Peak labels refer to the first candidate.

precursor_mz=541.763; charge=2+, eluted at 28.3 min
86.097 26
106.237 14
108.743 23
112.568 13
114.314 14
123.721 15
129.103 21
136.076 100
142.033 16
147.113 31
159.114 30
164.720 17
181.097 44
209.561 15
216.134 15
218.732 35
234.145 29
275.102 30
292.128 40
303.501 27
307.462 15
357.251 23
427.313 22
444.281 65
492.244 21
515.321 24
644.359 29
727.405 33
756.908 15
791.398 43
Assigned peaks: y1 = 147.113 | y2 = 234.145 | y4 = 444.281 | y5 = 515.321 | y6 = 644.359 | y7 = 791.398 | b2 = 292.128 | y1-H2O = 129.103 | y2-H2O = 216.134 | b2-NH3 = 275.102 | imm(L/I) = 86.097 | imm(Y) = 136.076
ID: YQM(ox)EAPLSK
Match confidence: 0.99
Alternative assignments: n/a
Mods: oxidation on M3; Molecular formula: C47H75N11O16S; Theoretical neutral mass: 1081.5114 Da; Intensity explained: 54%; Backbone bonds with an ion: 6 of 8; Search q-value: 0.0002; Protein's organism: Drosophila melanogaster

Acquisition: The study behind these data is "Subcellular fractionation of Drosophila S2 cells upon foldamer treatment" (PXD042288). The origin of the sample is Drosophila melanogaster. Cells were separated with a subcellular protein fractionation kit with an adapted MNase step, then digested by iST with SP3. Peptides were run on nanoLC C18 with a 50-min gradient and DDA on a Q Exactive HF or Orbitrap Exploris 480. The proteins were cleaved with trypsin. MS2 spectra: HCD, acquired on Q Exactive HF.